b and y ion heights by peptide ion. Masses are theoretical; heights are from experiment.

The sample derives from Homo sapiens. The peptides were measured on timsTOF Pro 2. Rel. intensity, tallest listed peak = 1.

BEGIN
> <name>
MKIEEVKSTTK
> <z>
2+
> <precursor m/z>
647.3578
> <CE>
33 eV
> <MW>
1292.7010
#m/e	I	Annotation
248.160	1.00	y2
260.143	1.00	b2
373.227	0.65	b3
436.240	0.26	y4
502.269	0.90	b4
564.335	0.66	y5
631.312	0.77	b5
663.404	0.95	y6
730.380	0.28	b6
792.446	0.57	y7
858.475	0.25	b7
921.489	0.59	y8
1034.573	0.70	y9
1147.603	0.40	b10
END

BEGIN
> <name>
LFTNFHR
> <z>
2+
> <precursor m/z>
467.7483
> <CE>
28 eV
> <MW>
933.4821
#m/e	I	Annotation
261.160	0.11	b2
312.178	0.18	y2
362.207	0.10	b3
459.246	0.13	y3
573.289	0.33	y4
623.319	0.10	b5
674.337	1.00	y5
760.378	0.07	b6
821.405	0.36	y6
END

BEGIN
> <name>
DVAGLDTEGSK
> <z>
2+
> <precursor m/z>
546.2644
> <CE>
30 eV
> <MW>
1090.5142
#m/e	I	Annotation
215.103	0.27	b2
286.140	0.12	b3
291.166	0.28	y3
343.161	0.16	b4
420.209	0.20	y4
456.245	0.17	b5
521.257	0.11	y5
571.272	0.16	b6
636.284	0.87	y6
672.320	0.12	b7
749.368	0.15	y7
806.389	0.54	y8
877.426	1.00	y9
END

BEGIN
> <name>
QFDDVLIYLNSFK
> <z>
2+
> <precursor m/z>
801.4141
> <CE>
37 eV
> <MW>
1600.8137
#m/e	I	Annotation
276.134	0.74	b2
294.181	1.00	y2
391.161	1.00	b3
495.256	0.83	y4
506.188	0.95	b4
605.257	0.60	b5
771.404	0.65	y6
884.488	0.55	y7
994.488	0.25	b8
997.572	0.64	y8
1096.640	0.60	y9
1211.667	0.30	y10
END

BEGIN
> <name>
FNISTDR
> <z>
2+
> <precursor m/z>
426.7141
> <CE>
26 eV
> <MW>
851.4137
#m/e	I	Annotation
262.119	0.68	b2
391.194	1.00	y3
478.226	0.94	y4
591.310	0.74	y5
705.353	0.47	y6
END

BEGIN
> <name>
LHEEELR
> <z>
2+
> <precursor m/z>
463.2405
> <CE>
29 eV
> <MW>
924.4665
#m/e	I	Annotation
251.150	0.08	b2
288.203	0.14	y2
380.193	0.04	b3
417.246	0.05	y3
509.235	0.01	b4
546.288	0.30	y4
638.278	0.05	b5
675.331	1.00	y5
751.362	0.01	b6
812.390	0.19	y6
END

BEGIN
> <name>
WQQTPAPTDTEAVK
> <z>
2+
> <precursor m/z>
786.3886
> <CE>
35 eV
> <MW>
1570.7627
#m/e	I	Annotation
315.145	0.74	b2
443.204	0.39	b3
446.261	0.41	y4
544.251	0.92	b4
547.309	0.29	y5
641.304	0.15	b5
712.341	0.34	b6
763.383	0.29	y7
809.394	0.31	b7
860.436	0.45	y8
931.473	0.35	y9
1025.469	0.36	b9
1028.526	1.00	y10
1129.573	0.41	y11
1255.559	0.25	b11
1257.632	0.26	y12
1326.596	0.16	b12
1385.691	0.06	y13
END